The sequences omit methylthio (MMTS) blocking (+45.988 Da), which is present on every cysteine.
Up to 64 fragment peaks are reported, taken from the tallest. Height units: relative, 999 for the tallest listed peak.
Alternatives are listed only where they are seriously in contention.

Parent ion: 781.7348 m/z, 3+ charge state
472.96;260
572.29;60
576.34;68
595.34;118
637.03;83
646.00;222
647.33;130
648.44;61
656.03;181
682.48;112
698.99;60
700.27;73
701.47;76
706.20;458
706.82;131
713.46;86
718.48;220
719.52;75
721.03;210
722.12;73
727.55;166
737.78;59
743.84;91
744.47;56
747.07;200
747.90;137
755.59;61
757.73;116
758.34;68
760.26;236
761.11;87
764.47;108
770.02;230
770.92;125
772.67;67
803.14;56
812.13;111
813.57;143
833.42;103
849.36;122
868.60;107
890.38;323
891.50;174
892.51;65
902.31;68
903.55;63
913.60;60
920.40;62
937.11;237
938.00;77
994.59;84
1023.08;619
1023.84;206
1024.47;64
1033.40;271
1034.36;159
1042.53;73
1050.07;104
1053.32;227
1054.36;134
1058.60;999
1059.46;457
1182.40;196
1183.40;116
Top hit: NLAGDHIQALKEYGDAASTAGLK - 99%
Molecular formula: C101H163N29O35
Calculated monoisotopic mass: 2342.1866 Da
Precursor error: -1.7 ppm
Intensity explained: 64%
Bond coverage: 18 of 22
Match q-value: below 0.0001
Source protein: SP18.3 (BEMITA_LOCUS3230, A0A7S5HGR8)
Location: 105-127
Neutral mass: 2342.183 Da
Residues the ladder does not order: S18-G21, L22-K23
Fragment annotation:
1058.60,y21^2
1023.08,y20^2
706.20,y21^3
890.38,y10
1033.40,b10
937.11,y18^2
1053.32,y11
646.00,b12^2
718.48,b13-18^2 or y8
721.03,b7
1182.40,y12
656.03,y13^2
891.50,y10 M+1
727.55,b13^2
1034.36,b10 M+1
813.57,b15^2
1054.36,y11 M+1
647.33,y7
849.36,b8
1183.40,y12 M+1
682.48,y20^3
812.13,y16^2
868.60,y17^2
833.42,y9
743.84,y22^3
994.59,y19^2
722.12,b7 M+1
1042.53,b21^2
902.31,b9-18
576.34,y6
920.40,b9
648.44,y7 M+1
572.29,b11-18^2

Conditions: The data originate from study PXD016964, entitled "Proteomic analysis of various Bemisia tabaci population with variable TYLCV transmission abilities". Sample: Bemisia tabaci. Whole-body proteomes of nine laboratory-reared whitefly populations from two cryptic species (MEAM1 and MED) differing in their ability to transmit Tomato yellow leaf curl virus were compared. The aim was to find insect and bacterial symbiont proteins associated with efficient virus transmission, with three biological and three technical replicates per population. Conditions of this sample: material: whole adult insects; medium: cotton seedlings. Digestion enzyme: trypsin. Data were collected on LTQ Orbitrap Velos. Fragment m/z values are accurate only to about 0.5.